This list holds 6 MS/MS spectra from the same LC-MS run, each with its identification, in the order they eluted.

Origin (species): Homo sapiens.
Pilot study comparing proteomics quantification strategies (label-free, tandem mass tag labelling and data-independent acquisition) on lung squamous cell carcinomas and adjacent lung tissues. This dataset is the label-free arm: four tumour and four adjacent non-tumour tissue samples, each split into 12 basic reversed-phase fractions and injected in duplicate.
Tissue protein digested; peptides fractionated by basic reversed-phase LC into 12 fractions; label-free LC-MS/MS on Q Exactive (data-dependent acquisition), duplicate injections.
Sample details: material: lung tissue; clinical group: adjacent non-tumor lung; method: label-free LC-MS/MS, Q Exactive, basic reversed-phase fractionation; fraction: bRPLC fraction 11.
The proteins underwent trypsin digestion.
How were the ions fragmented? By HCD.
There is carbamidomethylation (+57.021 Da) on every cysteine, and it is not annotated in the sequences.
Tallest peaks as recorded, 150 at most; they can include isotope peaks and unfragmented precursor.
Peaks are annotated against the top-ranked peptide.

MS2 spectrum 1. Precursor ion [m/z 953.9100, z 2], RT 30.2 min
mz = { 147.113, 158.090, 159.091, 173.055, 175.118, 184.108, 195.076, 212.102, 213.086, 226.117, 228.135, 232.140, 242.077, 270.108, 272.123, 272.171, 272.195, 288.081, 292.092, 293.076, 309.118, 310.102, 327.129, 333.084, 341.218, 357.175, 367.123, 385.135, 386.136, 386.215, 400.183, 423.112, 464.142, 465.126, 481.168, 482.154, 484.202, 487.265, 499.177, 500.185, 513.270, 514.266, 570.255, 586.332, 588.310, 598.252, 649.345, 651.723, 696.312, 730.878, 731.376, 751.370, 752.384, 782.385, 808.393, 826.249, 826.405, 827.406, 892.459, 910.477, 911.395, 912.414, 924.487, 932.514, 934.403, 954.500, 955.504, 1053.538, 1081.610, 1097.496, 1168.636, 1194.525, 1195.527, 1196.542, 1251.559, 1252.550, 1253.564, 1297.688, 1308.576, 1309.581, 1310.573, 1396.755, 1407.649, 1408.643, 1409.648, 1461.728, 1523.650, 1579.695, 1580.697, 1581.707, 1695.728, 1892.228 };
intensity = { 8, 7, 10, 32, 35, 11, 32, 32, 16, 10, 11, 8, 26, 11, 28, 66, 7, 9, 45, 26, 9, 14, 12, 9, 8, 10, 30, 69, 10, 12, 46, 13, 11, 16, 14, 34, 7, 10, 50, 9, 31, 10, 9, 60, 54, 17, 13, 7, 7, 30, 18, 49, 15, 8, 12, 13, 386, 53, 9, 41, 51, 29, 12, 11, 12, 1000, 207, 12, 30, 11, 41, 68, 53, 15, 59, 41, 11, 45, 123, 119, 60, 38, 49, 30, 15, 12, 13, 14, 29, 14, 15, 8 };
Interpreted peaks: 175.118 -> y1 +R, 272.171 -> y2 +P, 386.215 -> y3 +N, 487.265 -> y4 +T, 588.310 -> y5 +T, 751.370 -> y6 +Y, 911.395 -> y7 +C, 1097.496 -> y8 +W, 1194.525 -> y9 +P, 1251.559 -> y10 +G, 1308.576 -> y11 +G, 1407.649 -> y12 +V, 1579.695 -> y14 +GD, 212.102 -> b2 +NP, 327.129 -> b3 +D, 499.177 -> b5 +GD, 598.252 -> b6 +V, 158.090 -> y1-NH3, 195.076 -> b2-NH3, 309.118 -> b3-H2O, 310.102 -> b3-NH3, 367.123 -> b4-NH3, 481.168 -> b5-H2O, 482.154 -> b5-NH3, 184.108 -> a2, 570.255 -> a6, 270.108 -> internal PDG, 272.123 -> internal GDV, 288.081 -> internal DGD, 385.135 -> internal PDGD, 484.202 -> internal PDGDV, 159.091 -> W immonium, 386.136 -> internal PDGD M+1, 500.185 -> b5 M+1, 1195.527 -> y9 M+1, 1309.581 -> y11 M+1, 1408.643 -> y12 M+1, 1409.648 -> y12 M+2, 1580.697 -> y14 M+1, 1581.707 -> y14 M+2
Best hit: NPDGDVGGPWCYTTNPR picked at isotope +1
How sure: probable
Theoretical neutral mass: 1904.8112 Da
Share of listed intensity explained: 33%
From protein: Plasminogen (PLG, P00747)
Protein positions: 533-549

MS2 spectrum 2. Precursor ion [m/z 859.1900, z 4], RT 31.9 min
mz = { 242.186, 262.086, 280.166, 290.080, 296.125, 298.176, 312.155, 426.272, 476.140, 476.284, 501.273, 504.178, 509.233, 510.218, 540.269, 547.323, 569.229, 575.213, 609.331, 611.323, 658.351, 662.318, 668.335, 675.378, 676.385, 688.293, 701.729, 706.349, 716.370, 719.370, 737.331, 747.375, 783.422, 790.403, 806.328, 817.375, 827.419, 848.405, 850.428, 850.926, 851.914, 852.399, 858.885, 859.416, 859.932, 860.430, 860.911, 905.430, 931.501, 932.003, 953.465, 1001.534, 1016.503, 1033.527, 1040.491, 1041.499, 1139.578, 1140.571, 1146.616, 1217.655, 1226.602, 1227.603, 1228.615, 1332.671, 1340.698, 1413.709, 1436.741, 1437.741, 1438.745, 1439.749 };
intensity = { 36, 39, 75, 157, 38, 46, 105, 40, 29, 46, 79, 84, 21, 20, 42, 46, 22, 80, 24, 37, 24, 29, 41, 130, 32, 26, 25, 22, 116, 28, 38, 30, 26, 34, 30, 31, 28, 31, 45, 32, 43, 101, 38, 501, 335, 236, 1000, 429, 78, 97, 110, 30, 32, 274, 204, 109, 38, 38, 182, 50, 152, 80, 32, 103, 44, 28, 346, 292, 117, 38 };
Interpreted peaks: 476.284 -> y4, 547.323 -> y5 +A, 675.378 -> y6 +Q, 790.403 -> y7 +D, 953.465 -> y8 +Y, 1040.491 -> y9 +S, 1139.578 -> y10 +V, 1226.602 -> y11 +S, 1436.741 -> y13 +PL, 931.501 -> y17++, 827.419 -> b23+++, 658.351 -> y6-NH3, 296.125 -> b3-NH3, 509.233 -> b5-H2O, 510.218 -> b5-NH3, 280.166 -> internal PSL-H2O, 298.176 -> internal PSL, 312.155 -> internal PVD, 426.272 -> internal PSLK, 540.269 -> internal PVDID, 676.385 -> y6 M+1, 932.003 -> y17++ M+1, 1041.499 -> y9 M+1, 1227.603 -> y11 M+1, 1228.615 -> y11 M+2, 1437.741 -> y13 M+1, 1438.745 -> y13 M+2, 1439.749 -> y13 M+3
Best hit: QSPVDIDTHTAKYDPSLKPLSVSYDQATSLR picked at isotope +1
How sure: probable
Theoretical neutral mass: 3431.7209 Da
Share of listed intensity explained: 34%
From protein: Carbonic anhydrase 2 (CA2, P00918)
Protein positions: 28-58

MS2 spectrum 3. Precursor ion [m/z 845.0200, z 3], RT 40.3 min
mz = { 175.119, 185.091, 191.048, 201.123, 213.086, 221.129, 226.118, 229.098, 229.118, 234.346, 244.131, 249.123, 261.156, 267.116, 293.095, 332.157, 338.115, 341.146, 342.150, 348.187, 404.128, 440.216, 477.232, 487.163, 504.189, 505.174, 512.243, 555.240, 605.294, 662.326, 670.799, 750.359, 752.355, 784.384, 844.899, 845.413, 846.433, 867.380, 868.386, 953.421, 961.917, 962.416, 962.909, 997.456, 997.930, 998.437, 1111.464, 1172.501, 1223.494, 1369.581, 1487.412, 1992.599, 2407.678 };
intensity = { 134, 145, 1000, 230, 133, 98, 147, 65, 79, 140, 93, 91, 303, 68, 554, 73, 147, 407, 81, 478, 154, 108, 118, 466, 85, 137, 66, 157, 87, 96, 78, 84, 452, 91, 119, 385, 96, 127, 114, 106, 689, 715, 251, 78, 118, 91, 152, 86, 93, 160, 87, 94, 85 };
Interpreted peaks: 261.156 -> y2 +NK, 348.187 -> y3 +S, 477.232 -> y4 +E, 605.294 -> y5 +Q, 752.355 -> y6 +F, 867.380 -> y7 +D, 1111.464 -> y9 +DE, 961.917 -> y16++, 191.048 -> b1 +(carb)-M(ox), 338.115 -> b2 +F, 244.131 -> y2-NH3, 1223.494 -> y10-NH3, 953.421 -> y16-NH3++, 185.091 -> internal PD-CO, 213.086 -> internal PD, 221.129 -> internal FT-CO, 249.123 -> internal FT, 341.146 -> internal PDQ, 440.216 -> internal PDQV, 555.240 -> internal PDQVD, 342.150 -> internal PDQ M+1, 868.386 -> y7 M+1, 962.416 -> y16++ M+1, 962.909 -> y16++ M+2
Best hit: (carb)-M(ox)FTTAPDQVDKEDEDFQESNK
How sure: probable
Theoretical neutral mass: 2532.0598 Da
Precursor mass error: -8.5 ppm
Share of listed intensity explained: 60%
From protein: Ceruloplasmin (CP, P00450)
Protein positions: 599-619

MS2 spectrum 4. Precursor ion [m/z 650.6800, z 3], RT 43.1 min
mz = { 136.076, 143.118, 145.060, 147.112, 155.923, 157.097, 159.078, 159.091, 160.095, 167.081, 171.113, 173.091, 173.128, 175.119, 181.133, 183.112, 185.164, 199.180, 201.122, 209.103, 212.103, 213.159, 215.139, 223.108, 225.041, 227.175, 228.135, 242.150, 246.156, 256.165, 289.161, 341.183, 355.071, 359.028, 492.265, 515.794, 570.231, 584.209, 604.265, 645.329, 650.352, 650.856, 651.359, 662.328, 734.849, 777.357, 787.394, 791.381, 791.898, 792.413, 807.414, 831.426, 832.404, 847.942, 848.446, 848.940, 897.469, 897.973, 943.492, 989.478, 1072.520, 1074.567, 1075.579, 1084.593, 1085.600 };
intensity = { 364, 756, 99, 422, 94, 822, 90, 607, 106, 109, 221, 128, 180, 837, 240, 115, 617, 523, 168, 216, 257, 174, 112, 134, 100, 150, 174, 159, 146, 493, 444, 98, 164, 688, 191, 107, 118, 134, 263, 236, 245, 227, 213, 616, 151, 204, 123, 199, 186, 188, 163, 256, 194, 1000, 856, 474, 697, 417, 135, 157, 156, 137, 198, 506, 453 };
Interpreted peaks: 175.119 -> y1 +R, 289.161 -> y2 +N, 645.329 -> y5 +NLE, 989.478 -> y8 +SAW, 734.849 -> y12++, 847.942 -> y14++ +LI, 897.469 -> y15++ +V, 157.097 -> b1 +(carb)-L, 256.165 -> b2 +V, 515.794 -> b9-H2O++, 159.091 -> W immonium, 160.095 -> W immonium M+1, 848.446 -> y14++ M+1, 897.973 -> y15++ M+1
Best hit: (carb)-LVLIRHGESAWNLENR
How sure: secure
Theoretical neutral mass: 1949.0231 Da
Precursor mass error: -2.5 ppm
Share of listed intensity explained: 36%
From protein: Phosphoglycerate mutase 1 (PGAM1, P18669)
Protein positions: 6-21

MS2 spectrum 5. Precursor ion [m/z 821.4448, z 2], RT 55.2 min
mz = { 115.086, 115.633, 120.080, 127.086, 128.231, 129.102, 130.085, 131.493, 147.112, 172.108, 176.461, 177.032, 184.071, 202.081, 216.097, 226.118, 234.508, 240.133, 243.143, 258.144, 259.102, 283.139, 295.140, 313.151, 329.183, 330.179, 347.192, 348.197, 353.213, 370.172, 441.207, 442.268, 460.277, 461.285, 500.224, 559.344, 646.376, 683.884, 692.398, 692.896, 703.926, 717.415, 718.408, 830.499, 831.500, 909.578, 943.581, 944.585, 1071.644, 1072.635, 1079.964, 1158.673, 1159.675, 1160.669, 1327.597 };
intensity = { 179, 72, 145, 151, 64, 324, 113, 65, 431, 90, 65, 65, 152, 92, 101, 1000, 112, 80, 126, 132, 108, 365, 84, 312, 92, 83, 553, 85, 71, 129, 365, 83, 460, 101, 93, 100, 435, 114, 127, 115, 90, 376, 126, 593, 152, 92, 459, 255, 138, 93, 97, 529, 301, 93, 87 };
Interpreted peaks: 147.112 -> y1 +K, 347.192 -> y3 +AE, 460.277 -> y4 +I, 559.344 -> y5 +V, 646.376 -> y6 +S, 717.415 -> y7 +A, 830.499 -> y8 +L, 943.581 -> y9 +L, 1071.644 -> y10 +Q, 1158.673 -> y11 +S, 692.398 -> y13++ +PQ, 202.081 -> b2 +(carb)-SA, 259.102 -> b3 +G, 129.102 -> y1-H2O, 130.085 -> y1-NH3, 258.144 -> y2-H2O, 329.183 -> y3-H2O, 442.268 -> y4-H2O, 683.884 -> y13-NH3++, 184.071 -> b2-H2O, 216.097 -> internal QS, 226.118 -> internal PQ, 283.139 -> internal GPQ, 295.140 -> internal PQS-H2O, 313.151 -> internal PQS, 370.172 -> internal GPQS, 441.207 -> internal PQSQ, 348.197 -> y3 M+1, 692.896 -> y13++ M+1, 831.500 -> y8 M+1, 944.585 -> y9 M+1, 1159.675 -> y11 M+1, 1160.669 -> y11 M+2
Best hit: (carb)-SAGPQSQLLASVIAEK
How sure: secure
Theoretical neutral mass: 1640.8733 Da
Precursor mass error: +1.0 ppm
Share of listed intensity explained: 80%
From protein: Beta-adducin (ADD2, P35612)
Protein positions: 512-527

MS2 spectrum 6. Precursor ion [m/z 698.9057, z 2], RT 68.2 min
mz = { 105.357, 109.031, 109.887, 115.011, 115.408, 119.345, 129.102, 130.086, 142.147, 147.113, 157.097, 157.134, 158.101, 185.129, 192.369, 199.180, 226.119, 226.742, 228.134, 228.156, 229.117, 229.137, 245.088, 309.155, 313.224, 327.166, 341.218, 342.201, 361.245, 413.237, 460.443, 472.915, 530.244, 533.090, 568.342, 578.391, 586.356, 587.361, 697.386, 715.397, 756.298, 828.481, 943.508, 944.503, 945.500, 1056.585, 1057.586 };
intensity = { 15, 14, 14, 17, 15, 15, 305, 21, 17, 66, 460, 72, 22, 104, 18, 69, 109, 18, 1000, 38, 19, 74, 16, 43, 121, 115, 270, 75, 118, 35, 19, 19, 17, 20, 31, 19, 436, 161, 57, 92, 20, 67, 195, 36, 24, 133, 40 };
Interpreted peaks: 147.113 -> y1 +K, 361.245 -> y3 +TL, 586.356 -> y5 +PQ, 715.397 -> y6 +E, 828.481 -> y7 +I, 943.508 -> y8 +D, 1056.585 -> y9 +L, 157.097 -> b1 +(carb)-I, 228.134 -> b2 +A, 341.218 -> b3 +I, 130.086 -> y1-NH3, 568.342 -> y5-H2O, 129.102 -> a1, 313.224 -> a3, 157.134 -> internal AI-CO, 185.129 -> internal AI, 226.119 -> internal PQ, 229.117 -> internal LD, 309.155 -> internal PQT-H2O, 327.166 -> internal PQT, 342.201 -> internal ILD, 413.237 -> internal AILD, 158.101 -> b1 M+1, 229.137 -> b2 M+1, 587.361 -> y5 M+1, 944.503 -> y8 M+1, 945.500 -> y8 M+2, 1057.586 -> y9 M+1
Best hit: (carb)-IAILDIEPQTLK
How sure: secure
Theoretical neutral mass: 1395.7973 Da
Precursor mass error: -0.3 ppm
Share of listed intensity explained: 91%
From protein: 55 kDa erythrocyte membrane protein (MPP1, Q00013)
Protein positions: 375-386